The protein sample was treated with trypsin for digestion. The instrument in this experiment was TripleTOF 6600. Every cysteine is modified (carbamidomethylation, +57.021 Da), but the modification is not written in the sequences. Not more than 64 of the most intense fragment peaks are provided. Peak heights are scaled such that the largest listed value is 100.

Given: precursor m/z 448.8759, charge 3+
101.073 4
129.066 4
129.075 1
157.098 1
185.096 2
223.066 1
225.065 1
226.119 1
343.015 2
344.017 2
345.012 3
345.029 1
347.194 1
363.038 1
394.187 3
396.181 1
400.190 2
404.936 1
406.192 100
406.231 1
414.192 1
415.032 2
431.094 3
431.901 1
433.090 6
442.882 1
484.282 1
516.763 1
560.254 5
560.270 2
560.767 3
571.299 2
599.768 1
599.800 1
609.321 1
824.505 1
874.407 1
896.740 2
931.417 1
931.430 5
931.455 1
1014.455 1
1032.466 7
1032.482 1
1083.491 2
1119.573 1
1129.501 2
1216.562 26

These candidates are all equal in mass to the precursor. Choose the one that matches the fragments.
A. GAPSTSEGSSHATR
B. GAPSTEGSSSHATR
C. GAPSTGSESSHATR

Option C, GAPSTGSESSHATR. Match counts for b and y ions: 10 for A, 10 for B and 12 for C.

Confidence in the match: 99%
Annotation: a2 (101.07) | b2 (129.07) | b3 (226.12) | y3 (347.19) | y7^2 (394.19) | b5-H2O (396.18) | y12^3 (406.19) | b5 (414.19) | prec-H2O^3 (442.88) | y4 (484.28) | y11^2 (560.25) | y5 (571.30) | y12-H2O^2 (599.77) | y8 (874.41) | y9 (931.42) | y10-H2O (1014.46) | y10 (1032.47) | y12 (1216.56)